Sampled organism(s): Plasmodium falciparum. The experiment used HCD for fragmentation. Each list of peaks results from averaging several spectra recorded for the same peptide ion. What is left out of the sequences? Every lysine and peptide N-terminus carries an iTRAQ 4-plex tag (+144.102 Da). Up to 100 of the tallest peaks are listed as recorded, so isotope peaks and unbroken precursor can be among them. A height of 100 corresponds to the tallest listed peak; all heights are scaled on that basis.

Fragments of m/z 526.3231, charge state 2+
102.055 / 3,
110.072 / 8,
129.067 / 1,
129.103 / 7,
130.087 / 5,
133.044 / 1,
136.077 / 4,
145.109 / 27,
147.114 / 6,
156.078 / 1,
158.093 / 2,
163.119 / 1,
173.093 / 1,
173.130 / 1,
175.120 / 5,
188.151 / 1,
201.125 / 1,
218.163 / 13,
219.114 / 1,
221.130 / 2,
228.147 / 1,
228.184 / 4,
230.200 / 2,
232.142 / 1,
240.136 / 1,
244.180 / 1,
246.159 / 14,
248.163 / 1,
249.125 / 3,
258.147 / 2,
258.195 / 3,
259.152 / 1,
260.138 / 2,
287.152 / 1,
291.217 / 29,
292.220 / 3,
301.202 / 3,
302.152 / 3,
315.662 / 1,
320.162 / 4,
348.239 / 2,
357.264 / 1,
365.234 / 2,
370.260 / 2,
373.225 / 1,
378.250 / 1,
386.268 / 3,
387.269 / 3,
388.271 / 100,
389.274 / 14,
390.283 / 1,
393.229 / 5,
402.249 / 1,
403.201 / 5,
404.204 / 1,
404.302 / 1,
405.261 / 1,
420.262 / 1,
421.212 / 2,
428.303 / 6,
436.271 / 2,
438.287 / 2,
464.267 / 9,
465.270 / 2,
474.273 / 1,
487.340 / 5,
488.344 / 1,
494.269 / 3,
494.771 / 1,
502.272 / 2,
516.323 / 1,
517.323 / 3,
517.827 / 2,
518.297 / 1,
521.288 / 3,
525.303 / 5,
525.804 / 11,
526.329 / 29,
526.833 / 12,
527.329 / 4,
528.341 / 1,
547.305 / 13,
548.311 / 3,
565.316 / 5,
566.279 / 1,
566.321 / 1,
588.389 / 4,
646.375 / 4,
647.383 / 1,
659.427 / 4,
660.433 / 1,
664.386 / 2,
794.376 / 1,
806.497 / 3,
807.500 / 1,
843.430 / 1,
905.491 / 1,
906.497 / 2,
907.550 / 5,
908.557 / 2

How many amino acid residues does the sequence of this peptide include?
It has 7 residues.

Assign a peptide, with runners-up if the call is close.
TFATVPK
Reliability: firm

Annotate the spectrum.
145.109	whole tag
173.093	int(AT)
173.130	int(TV-CO)
201.125	int(TV)
218.163	a1
219.114	int(FA)
246.159	b1
291.217	y1
292.220	y1 isotope
302.152	int(FAT-H2O)
320.162	int(FAT)
365.234	a2
370.260	y2-H2O
388.271	y2
389.274	y2 isotope
390.283	y2 2nd isotope
393.229	b2
436.271	a3
464.267	b3
465.270	b3 isotope
487.340	y3
488.344	y3 isotope
517.323	precursor-H2O²⁺
517.827	precursor-H2O²⁺ isotope
526.329	precursor²⁺
526.833	precursor²⁺ isotope
527.329	precursor²⁺ 2nd isotope
547.305	b4-H2O
548.311	b4-H2O isotope
565.316	b4
566.321	b4 isotope
588.389	y4
646.375	b5-H2O
647.383	b5-H2O isotope
659.427	y5
660.433	y5 isotope
664.386	b5
806.497	y6
807.500	y6 isotope

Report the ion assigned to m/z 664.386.
m/z 664.386, ion b5, the first 5 residues (TFATV), charge 1+.

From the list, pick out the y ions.
y1, y2, y3, y4, y5 and y6.

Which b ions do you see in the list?
b1, b2, b3, b4 and b5.